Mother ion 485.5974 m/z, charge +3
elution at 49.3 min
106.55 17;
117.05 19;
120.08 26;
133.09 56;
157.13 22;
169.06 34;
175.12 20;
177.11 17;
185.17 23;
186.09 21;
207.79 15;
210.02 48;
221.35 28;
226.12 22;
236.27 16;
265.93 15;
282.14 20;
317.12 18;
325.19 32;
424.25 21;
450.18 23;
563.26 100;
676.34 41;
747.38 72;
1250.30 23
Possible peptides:
* ANPGAVVVAIIC[Carbamidomethyl]DR | 90%
Modified residues: carbamidomethylation on C12 | Calculated monoisotopic mass: 1453.7711 Da | Mass error: -0.5 ppm | Bonds covered: 6 of 13 | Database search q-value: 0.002
Peaks accounted for: b2-NH3 (169.06); y1 (175.12); b2 (186.09); int(PGA) (226.12); y4^2 (282.14); int(PGAV) (325.19); int(PGAVV) (424.25); y3 (450.18); y4 (563.26); y5 (676.34); y6 (747.38)

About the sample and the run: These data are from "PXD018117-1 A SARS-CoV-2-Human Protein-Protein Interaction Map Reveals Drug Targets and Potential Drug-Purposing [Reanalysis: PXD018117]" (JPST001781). Tagged SARS-CoV-2 proteins expressed in human cells, affinity purified with interacting host proteins, digested and analysed by LC-MS/MS on a Q Exactive Plus; results processed with MaxQuant. Protease used: trypsin. Mass spectrometer used: Q Exactive Plus.